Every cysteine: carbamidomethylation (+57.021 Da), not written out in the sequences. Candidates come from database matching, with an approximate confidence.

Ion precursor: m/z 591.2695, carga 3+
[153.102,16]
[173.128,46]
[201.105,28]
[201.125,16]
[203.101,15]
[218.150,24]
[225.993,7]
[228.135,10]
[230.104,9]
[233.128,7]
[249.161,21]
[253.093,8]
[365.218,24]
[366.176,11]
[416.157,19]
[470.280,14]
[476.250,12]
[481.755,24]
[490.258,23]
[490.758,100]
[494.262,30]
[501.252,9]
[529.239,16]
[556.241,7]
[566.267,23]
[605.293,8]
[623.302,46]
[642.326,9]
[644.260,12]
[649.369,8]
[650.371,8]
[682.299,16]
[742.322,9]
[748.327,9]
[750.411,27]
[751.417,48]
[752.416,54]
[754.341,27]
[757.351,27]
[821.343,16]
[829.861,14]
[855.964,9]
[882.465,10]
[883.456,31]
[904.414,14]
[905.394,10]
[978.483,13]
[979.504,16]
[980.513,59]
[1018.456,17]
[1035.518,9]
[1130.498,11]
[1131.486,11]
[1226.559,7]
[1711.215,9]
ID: LYDHIDFNMEEFAK
Est. probability: 99%
Other possibilities: n/a
Precursor mass error: -3.2 ppm; Backbone bonds with an ion: 11 of 13; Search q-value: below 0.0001; Source protein: Cytosolic non-specific dipeptidase (Cndp2, G3I692); Location: 276-289; Organism: Cricetulus griseus; Observed mass: 1770.787 Da
Marked peaks: [(623.302, "y5"), (494.262, "y4"), (757.351, "b6"), (754.341, "y6"), (218.150, "y2"), (365.218, "y3"), (249.161, "a2"), (416.157, "int(YDH)"), (1018.456, "b8"), (201.125, "y2-NH3"), (529.239, "b4"), (682.299, "y11-NH3++"), (821.343, "y13-NH3++"), (829.861, "y13++"), (904.414, "b7"), (476.250, "y4-H2O"), (366.176, "int(DHI)"), (1131.486, "b9-H2O"), (1130.498, "y9"), (748.327, "y12++"), (642.326, "b5"), (605.293, "y5-H2O")]

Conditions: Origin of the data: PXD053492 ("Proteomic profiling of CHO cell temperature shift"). In terms of species, the sample is from Cricetulus griseus. Sample conditions: strain: CHO-K1 (monoclonal antibody producing); material: cells; medium: SFM-II; treatment: temperature shift to 31 °C. Cleavage enzyme: trypsin. MS/MS on Orbitrap Eclipse, fragmentation by HCD.